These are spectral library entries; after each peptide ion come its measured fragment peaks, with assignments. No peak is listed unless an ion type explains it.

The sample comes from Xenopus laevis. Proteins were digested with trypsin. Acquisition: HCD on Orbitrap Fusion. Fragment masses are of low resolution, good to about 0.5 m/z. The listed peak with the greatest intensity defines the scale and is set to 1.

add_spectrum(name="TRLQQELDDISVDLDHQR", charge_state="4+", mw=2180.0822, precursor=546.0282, productMz=[250.21,303.11,343.14,379.05,440.27,485.32,499.21,500.29,555.15,599.48,627.29,656.97,668.20,669.18,713.65,739.34,756.28,783.26,784.30,882.24,883.41,940.46,969.37,970.40,1082.54,1099.53], relInt=[0.179,0.254,0.708,0.299,0.461,0.697,0.809,0.338,0.450,0.381,0.639,0.565,0.549,0.294,0.275,0.276,0.826,0.979,0.512,0.496,0.279,0.060,1.000,0.591,0.101,0.053], annotation=["b4(2+)","y2","a3","b6(2+)","y3","y8(2+)","b4","b4 iso1","y4","y10(2+)","b5","y11(2+)","y5","y5 iso1","y12(2+)","b6-NH3","b6","y6","y6 iso1","y7","y7 iso1","b16(2+)","y8","y8 iso1","y9","b9"])
Chance of being right: 99%